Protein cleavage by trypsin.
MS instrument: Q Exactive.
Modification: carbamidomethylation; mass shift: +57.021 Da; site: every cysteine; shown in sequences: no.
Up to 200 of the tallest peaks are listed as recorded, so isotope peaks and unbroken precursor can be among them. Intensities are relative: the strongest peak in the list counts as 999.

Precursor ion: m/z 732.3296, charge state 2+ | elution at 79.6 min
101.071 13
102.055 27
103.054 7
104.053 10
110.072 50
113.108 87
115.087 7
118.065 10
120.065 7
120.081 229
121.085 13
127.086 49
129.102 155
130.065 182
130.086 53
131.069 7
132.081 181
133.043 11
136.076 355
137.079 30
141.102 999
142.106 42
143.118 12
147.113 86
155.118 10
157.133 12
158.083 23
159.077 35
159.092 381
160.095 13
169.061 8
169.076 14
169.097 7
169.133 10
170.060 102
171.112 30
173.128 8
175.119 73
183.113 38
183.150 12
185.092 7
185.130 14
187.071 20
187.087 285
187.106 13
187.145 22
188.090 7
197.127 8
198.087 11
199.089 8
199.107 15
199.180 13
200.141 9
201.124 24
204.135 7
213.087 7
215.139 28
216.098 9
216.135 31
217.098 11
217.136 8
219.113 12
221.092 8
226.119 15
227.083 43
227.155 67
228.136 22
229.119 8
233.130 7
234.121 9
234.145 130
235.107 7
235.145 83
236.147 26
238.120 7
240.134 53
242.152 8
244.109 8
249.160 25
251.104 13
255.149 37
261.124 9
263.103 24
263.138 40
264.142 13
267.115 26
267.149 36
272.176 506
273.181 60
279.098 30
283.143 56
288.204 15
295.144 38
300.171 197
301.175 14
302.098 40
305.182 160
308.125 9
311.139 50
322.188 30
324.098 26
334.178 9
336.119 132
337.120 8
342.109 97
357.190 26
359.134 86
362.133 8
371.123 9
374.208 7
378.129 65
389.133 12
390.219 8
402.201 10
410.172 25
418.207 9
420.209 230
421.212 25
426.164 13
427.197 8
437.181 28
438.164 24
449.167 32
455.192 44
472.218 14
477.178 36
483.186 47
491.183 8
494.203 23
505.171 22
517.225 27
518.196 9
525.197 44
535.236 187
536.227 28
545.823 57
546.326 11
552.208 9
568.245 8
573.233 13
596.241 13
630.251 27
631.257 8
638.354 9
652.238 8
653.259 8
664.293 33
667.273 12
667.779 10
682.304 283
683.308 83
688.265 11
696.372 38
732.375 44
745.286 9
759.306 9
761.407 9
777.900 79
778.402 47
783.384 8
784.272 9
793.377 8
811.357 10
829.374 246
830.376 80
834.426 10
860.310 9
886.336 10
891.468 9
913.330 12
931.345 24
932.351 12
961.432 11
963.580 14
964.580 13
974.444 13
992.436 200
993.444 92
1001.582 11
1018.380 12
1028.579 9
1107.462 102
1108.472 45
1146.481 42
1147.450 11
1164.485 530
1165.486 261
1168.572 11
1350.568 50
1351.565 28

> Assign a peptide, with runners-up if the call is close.
LWGDYFFDDASK (confidence 99%)

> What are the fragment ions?
ion	m/z
y1	147.113
y2	234.145
y3	305.182
y4	420.209
y5	535.236
y6	682.304
y7	829.374
y8	992.436
y9	1107.462
y10	1164.485
y11	1350.568
b2	300.171
b3	357.190
b4	472.218
y1-H2O	129.102
y1-NH3	130.086
y2-H2O	216.135
y4-H2O	402.201
y5-H2O	517.225
y6-H2O	664.293
y7-H2O	811.357
y10-H2O	1146.481
y10-NH3	1147.450
y11-NH3^2+	667.273
a2	272.176
int AS	159.077
int DA	187.071
int FD-CO	235.107
int WG	244.109
int DY-CO	251.104
int FD	263.103
int FF-CO	267.149
int DY	279.098
int YF-CO	283.143
int FF	295.144
int DDA	302.098
int YF	311.139
int GDY	336.119
int WGD	359.134
int FDD	378.129
int DDAS	389.133
int FFD	410.172
int DYF	426.164
int FDDA	449.167
int GDYF	483.186
int FFDD	525.197
int DYFF	573.233
Imm-F	120.081
Imm-Y	136.076
Imm-W	159.092
Imm-F M+1	121.085
Imm-Y M+1	137.079
Imm-W M+1	160.095
y2-H2O M+1	217.136
a2 M+1	273.181
b2 M+1	301.175
int GDY M+1	337.120
y4 M+1	421.212
y11-NH3^2+ M+1	667.779
y6 M+1	683.308
y7 M+1	830.376
y8 M+1	993.444
y9 M+1	1108.472
y10 M+1	1165.486
y11 M+1	1351.565